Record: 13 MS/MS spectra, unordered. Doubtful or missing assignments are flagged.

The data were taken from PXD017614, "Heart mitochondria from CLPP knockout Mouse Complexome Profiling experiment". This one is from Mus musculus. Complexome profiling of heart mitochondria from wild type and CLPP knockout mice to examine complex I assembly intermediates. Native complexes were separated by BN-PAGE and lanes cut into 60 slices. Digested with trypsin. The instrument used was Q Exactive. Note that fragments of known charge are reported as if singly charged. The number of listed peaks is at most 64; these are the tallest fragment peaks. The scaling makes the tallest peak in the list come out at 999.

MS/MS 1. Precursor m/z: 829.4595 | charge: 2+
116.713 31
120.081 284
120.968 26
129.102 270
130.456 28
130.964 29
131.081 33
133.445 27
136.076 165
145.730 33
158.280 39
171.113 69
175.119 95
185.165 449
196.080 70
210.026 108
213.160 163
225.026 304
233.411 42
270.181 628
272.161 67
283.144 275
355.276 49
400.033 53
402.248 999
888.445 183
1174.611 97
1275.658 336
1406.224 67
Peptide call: LVGLTGTKEEIDGVAR, probability 90%
Error: -0.1 ppm
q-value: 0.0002
Protein match: Protein SCO1 homolog, mitochondrial (Sco1, Q5SUC9)
Fragment ions: y4 402.248, b3 270.181, a2 185.165, y12 1275.658, y8 888.445, b2 213.160, y11 1174.611, y1 175.119, int. GL 171.113, int. GLT 272.161

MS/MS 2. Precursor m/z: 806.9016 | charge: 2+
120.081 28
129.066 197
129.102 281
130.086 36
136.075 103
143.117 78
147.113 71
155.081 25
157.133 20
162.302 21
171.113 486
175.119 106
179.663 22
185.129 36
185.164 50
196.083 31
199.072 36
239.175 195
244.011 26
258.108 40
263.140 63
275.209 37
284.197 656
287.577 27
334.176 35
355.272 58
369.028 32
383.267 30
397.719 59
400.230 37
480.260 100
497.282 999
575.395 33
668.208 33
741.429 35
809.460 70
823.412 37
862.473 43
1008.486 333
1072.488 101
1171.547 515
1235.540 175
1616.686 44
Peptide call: [Gln->pyro-Glu]-QSQDGFWKRPPQR, probability 90%
Error: -1.2 ppm
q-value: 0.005
Protein match: Serine-rich coiled-coil domain-containing protein 2 (Ccser2, Q3UHI0)
Fragment ions: y4 497.282, y1 175.119, y4-NH3 480.260, y3 400.230, b2 199.072, immonium F 120.081

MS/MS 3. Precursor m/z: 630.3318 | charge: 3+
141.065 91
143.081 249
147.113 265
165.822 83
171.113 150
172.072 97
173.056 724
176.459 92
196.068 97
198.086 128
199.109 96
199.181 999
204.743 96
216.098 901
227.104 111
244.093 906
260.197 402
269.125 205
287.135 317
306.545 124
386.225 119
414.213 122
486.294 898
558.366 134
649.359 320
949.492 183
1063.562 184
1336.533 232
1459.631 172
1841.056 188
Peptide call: GDAAASQLILYHYPELK, probability 90%
Error: +0.3 ppm
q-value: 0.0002
Protein match: ATP synthase mitochondrial F1 complex assembly factor 1 (Atpaf1, Q811I0)
Fragment ions: b3 244.093, a3 216.098, y4 486.294, b2 173.056, y2 260.197, y5 649.359, int. ASQ 287.135, y1 147.113, int. AA 143.081, int. ASQ-H2O 269.125, int. LYH 414.213, int. PE 227.104, int. PE-CO 199.109

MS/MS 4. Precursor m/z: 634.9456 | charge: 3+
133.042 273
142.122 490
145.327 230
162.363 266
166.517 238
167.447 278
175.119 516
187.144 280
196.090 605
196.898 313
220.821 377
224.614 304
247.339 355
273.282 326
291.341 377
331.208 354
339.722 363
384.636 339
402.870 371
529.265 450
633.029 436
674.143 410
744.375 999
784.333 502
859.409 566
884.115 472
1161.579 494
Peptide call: ITQAC[Carbamidomethyl]M[Oxidation]EGHDFHEGVR, probability 90%
Error: +0.1 ppm
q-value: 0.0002
Protein match: 3-hydroxyisobutyryl-CoA hydrolase, mitochondrial (Hibch, Q8QZS1)
Fragment ions: y6 744.375, y7 859.409, y1 175.119, y3 331.208, a2 187.144, immonium C(cam) 133.042

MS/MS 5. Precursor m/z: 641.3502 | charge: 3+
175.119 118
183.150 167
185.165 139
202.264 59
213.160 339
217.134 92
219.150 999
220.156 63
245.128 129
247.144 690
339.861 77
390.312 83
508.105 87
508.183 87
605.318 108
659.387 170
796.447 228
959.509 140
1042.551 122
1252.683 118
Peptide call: FVLVFPLM[Oxidation]YHSLNGIR, probability 90%
Error: +0.2 ppm
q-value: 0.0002
Protein match: Succinate dehydrogenase cytochrome b560 subunit, mitochondrial (Sdhc, Q9CZB0)
Fragment ions: a2 219.150, b2 247.144, int. VL 213.160, y7 796.447, y6 659.387, y8 959.509, int. VL-CO 185.165, int. FP 245.128, y9-CH4SO 1042.551, y1 175.119, y11-CH4SO 1252.683, int. FP-CO 217.134

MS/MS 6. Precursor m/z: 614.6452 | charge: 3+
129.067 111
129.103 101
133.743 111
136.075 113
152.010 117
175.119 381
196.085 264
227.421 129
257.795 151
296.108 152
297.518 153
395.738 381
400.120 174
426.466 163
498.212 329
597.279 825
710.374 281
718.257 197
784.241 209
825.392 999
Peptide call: NTFNKDVVVDLVC[Carbamidomethyl]YR, probability 90%
Error: -0.2 ppm
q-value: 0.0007
Protein match: 2-oxoglutarate dehydrogenase-like, mitochondrial (Ogdhl, E9Q7L0)
Fragment ions: y6 825.392, y4 597.279, y1 175.119, y3 498.212, y5 710.374, immonium Y 136.075

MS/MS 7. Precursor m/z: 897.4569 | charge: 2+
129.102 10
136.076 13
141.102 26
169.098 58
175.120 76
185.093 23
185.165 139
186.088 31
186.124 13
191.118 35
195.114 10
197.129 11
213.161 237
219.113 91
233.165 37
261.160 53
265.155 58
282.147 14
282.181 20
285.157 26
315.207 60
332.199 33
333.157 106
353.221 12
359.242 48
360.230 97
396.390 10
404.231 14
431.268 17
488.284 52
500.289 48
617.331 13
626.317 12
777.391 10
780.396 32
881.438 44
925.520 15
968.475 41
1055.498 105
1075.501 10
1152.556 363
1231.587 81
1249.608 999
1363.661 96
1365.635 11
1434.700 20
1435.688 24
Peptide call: VLFANPPSSTYEEALR, probability 99%
Error: -0.2 ppm
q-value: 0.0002
Protein match: Regulator of microtubule dynamics protein 1 (Rmdn1, Q9DCV4)
Fragment ions: y11 1249.608, y10 1152.556, b2 213.161, a2 185.165, int. FAN 333.157, y9 1055.498, b3 360.230, y12 1363.661, int. FA 219.113, y11-H2O 1231.587, y1 175.120, int. LF 261.160, y4 488.284, y3 359.242, y7 881.438, y8 968.475, int. LF-CO 233.165, int. FA-CO 191.118, int. LFA 332.199, y6 780.396, int. AN 186.088, b13 1435.688, int. PS 185.093, y13 1434.700, b4 431.268, int. PPS 282.147, immonium Y 136.076, y5 617.331, int. PP 195.114

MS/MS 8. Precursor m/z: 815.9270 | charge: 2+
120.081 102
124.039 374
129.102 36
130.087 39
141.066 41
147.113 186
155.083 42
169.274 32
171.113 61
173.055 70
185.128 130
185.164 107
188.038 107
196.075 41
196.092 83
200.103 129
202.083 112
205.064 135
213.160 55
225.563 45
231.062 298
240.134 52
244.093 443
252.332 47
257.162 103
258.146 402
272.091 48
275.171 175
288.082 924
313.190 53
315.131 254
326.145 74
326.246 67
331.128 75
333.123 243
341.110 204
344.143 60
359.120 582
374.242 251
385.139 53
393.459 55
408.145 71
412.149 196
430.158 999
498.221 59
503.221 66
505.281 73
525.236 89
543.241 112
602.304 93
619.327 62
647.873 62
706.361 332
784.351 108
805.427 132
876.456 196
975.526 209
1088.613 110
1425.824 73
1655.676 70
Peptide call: DDGAAILVAVSNMVQK, probability 99%
Error: -0.1 ppm
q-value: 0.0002
Protein match: NADH-ubiquinone oxidoreductase 75 kDa subunit, mitochondrial (Ndufs1, Q91VD9)
Fragment ions: b5 430.158, b3 288.082, b4 359.120, int. DGA 244.093, y2-NH3 258.146, y6 706.361, b2 231.062, int. DGAA 315.131, y3 374.242, int. SNM 333.123, y9 975.526, b4-H2O 341.110, b5-H2O 412.149, y8 876.456, y1 147.113, y2 275.171, y7 805.427, int. AI 185.128, int. GAA 200.103, int. SN 202.083, b6 543.241, y10 1088.613, int. LV-CO 185.164, y2-H2O 257.162, y5-NH3 602.304, b6-H2O 525.236, a4 331.128, y4 505.281, int. DG 173.055, int. ILV 326.246, y5 619.327, int. VA 171.113, int. LV 213.160, y1-NH3 130.087, y1-H2O 129.102

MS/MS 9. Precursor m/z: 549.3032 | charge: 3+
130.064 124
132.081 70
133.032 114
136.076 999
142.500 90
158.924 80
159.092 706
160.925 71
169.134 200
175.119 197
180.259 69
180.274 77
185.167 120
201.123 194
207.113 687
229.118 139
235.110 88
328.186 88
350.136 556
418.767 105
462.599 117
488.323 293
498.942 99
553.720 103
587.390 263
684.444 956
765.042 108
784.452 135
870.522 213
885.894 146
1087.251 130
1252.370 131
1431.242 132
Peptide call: AYDLVVDWPVTLVR, probability 99%
Error: +0.1 ppm
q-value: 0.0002
Protein match: NADH dehydrogenase [ubiquinone] 1 beta subcomplex subunit 10 (Ndufb10, Q9DCS9)
Fragment ions: immonium Y 136.076, y6 684.444, immonium W 159.092, a2 207.113, b3 350.136, y4 488.323, y5 587.390, y7 870.522, y1 175.119, int. VT 201.123, int. DL 229.118, int. DLV 328.186, b2 235.110

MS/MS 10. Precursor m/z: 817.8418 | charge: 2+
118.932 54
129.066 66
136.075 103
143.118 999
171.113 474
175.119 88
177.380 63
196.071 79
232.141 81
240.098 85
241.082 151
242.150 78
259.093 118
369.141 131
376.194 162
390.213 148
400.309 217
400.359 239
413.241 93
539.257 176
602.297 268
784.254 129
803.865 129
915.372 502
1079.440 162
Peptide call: AGDGNC[Carbamidomethyl]NMEGRPGSGR, probability 90%
Error: +0.3 ppm
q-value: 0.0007
Protein match: Polyhomeotic-like 2 (Drosophila) (Phc2, B2KFW6)
Fragment ions: y4 376.194, y1 175.119, y2 232.141, b2 129.066

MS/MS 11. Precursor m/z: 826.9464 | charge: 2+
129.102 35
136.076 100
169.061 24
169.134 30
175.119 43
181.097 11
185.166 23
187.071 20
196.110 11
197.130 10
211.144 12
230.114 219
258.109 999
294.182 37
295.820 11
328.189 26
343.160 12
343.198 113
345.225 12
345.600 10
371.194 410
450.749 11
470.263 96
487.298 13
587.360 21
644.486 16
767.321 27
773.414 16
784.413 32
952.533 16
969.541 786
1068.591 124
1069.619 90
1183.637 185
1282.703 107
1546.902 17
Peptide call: TTAVPSPTTLPDPSIR, probability 20%; alternatively TTAPVSPTTLPDPSIR, probability 20%; alternatively KAPSHKDIMGTKPSR, probability 5%; alternatively anything else, probability 55%
Fragment ions, assuming the first: b10 969.541, y11 1183.637, b5 470.263, y1 175.119

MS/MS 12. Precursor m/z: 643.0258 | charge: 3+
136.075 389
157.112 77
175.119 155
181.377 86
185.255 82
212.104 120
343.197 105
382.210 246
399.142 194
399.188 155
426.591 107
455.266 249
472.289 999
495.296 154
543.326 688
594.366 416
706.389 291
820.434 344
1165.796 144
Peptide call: LPNGLVIASLENYAPLSR, probability 90%
Error: -1.0 ppm
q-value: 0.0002
Protein match: Cytochrome b-c1 complex subunit 2, mitochondrial (Uqcrc2, Q9DB77)
Fragment ions: y4 472.289, y5 543.326, b6 594.366, immonium Y 136.075, y7 820.434, y6 706.389, y4-NH3 455.266, b4 382.210, y1 175.119, b5 495.296, int. PN 212.104

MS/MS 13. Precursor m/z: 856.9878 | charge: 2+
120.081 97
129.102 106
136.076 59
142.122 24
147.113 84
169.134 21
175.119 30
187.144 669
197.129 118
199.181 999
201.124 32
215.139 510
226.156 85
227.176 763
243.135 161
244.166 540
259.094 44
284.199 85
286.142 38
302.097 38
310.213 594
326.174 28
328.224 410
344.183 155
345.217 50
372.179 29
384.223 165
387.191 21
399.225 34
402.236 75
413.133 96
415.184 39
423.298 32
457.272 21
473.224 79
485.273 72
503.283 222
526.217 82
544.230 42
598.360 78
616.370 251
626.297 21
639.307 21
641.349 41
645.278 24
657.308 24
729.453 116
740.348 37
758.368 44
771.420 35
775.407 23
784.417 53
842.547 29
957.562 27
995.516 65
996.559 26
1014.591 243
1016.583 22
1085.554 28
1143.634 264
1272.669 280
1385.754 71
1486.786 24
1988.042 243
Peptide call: IITLEEGDLILTGTPK, probability 99%
Error: +0.2 ppm
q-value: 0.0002
Protein match: Oxaloacetate tautomerase FAHD1, mitochondrial (Fahd1, Q8R0F8)
Fragment ions: a2 199.181, b2 227.176, int. IT-CO 187.144, b3-H2O 310.213, y2 244.166, int. IT 215.139, b3 328.224, y12 1272.669, y11 1143.634, y6 616.370, y10 1014.591, y5 503.283, y4-H2O 384.223, int. LE 243.135, int. TLE 344.183, int. IT-H2O 197.129, y7 729.453, y1-H2O 129.102, y2-H2O 226.156, y1 147.113, int. TLEE 473.224, y6-H2O 598.360, y4 402.236, y5-H2O 485.273, y13 1385.754, y3 345.217, int. EE 259.094, int. EGDL 415.184, int. GDL 286.142, int. EGD 302.097, int. GDLI 399.225, b4-H2O 423.298, int. LEE 372.179, int. TLE-H2O 326.174, y9 957.562